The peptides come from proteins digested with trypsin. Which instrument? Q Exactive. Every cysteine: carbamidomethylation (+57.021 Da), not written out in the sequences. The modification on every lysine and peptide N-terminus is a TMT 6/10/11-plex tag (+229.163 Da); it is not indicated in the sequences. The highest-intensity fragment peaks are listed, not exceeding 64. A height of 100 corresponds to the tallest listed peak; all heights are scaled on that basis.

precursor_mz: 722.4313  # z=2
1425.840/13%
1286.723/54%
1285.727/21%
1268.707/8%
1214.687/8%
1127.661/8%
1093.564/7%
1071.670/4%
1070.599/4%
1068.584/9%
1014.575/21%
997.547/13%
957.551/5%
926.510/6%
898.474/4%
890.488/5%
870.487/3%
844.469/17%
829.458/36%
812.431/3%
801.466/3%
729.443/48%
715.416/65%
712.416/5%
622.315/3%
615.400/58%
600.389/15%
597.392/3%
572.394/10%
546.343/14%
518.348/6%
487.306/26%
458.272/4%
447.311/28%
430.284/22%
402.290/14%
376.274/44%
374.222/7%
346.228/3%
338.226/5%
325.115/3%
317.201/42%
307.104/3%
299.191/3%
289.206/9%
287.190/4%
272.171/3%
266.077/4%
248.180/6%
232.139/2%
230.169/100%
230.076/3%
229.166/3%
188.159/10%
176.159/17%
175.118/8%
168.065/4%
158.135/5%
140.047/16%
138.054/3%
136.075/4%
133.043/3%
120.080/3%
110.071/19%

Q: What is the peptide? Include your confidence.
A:
1) SIGIDNPAAK (high)

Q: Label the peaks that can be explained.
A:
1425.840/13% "?"
1286.723/54% "?"
1285.727/21% "?"
1268.707/8% "?"
1214.687/8% "?"
1127.661/8% "y9"
1093.564/7% "?"
1071.670/4% "?"
1070.599/4% "?"
1068.584/9% "b9"
1014.575/21% "y8"
997.547/13% "b8"
957.551/5% "y7"
926.510/6% "b7"
898.474/4% "?"
890.488/5% "?"
870.487/3% "?"
844.469/17% "y6"
829.458/36% "b6"
812.431/3% "b6-17"
801.466/3% "a6"
729.443/48% "y5"
715.416/65% "b5"
712.416/5% "y5-17"
622.315/3% "?"
615.400/58% "y4"
600.389/15% "b4"
597.392/3% "y4-18"
572.394/10% "a4"
546.343/14% "?"
518.348/6% "y3"
487.306/26% "b3"
458.272/4% "?"
447.311/28% "y2"
430.284/22% "b2"
402.290/14% "a2"
376.274/44% "y1"
374.222/7% "?"
346.228/3% "?"
338.226/5% "?"
325.115/3% "?"
317.201/42% "b1"
307.104/3% "?"
299.191/3% "?"
289.206/9% "a1"
287.190/4% "?"
272.171/3% "?"
266.077/4% "?"
248.180/6% "?"
232.139/2% "?"
230.169/100% "whole tag"
230.076/3% "int(DN)"
229.166/3% "?"
188.159/10% "?"
176.159/17% "?"
175.118/8% "?"
168.065/4% "?"
158.135/5% "?"
140.047/16% "?"
138.054/3% "?"
136.075/4% "?"
133.043/3% "?"
120.080/3% "?"
110.071/19% "?"

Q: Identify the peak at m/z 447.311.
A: The ion y2 gives the peak at m/z 447.311; it corresponds to the last 2 residues (AK), charge 1+.